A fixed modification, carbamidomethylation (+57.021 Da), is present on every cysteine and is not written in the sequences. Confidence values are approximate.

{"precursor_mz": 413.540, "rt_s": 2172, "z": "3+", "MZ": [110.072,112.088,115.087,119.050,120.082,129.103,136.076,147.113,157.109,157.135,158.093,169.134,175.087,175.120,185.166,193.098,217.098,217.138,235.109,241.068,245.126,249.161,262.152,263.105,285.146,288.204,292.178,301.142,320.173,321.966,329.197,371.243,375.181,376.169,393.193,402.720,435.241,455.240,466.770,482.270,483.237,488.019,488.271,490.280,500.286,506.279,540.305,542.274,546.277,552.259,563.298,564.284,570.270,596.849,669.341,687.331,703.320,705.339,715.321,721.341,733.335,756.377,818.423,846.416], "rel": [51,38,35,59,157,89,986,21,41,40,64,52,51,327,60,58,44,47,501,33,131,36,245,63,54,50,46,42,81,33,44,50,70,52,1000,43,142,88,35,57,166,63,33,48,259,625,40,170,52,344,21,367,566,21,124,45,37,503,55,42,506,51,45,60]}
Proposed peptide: RYYSYLMSR
Conf.: 0.99
Chemical formula: C56H83N15O15S
Monoisotopic mass: 1237.5914 Da
Bond coverage: 7 of 8
From protein: Mitochondrial intermediate peptidase (MIPEP, Q99797)
Residues: 631-639
Precursor neutral mass: 1237.598 Da
Annotation:
* 393.193 = y_3
* 136.076 = Y immonium
* 506.279 = y_4
* 570.270 = b_4
* 733.335 = b_5
* 705.339 = a_5
* 552.259 = b_4-H2O
* 175.120 = y_1
* 262.152 = y_2
* 542.274 = a_4
* 483.237 = b_3
* 245.126 = y_2-NH3
* 669.341 = y_5
* 455.240 = a_3
* 320.173 = b_2
* 375.181 = y_3-H2O
* 158.093 = y_1-NH3
* 846.416 = b_6
* 715.321 = b_5-H2O
* 376.169 = y_3-NH3
* 756.377 = y_6
* 292.178 = a_2
* 818.423 = a_6
* 157.109 = y_1-H2O
* 112.088 = R-NH3 immonium
* 488.271 = y_4-H2O

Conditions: The origin of the sample is Homo sapiens. Note that fragmentation was by HCD.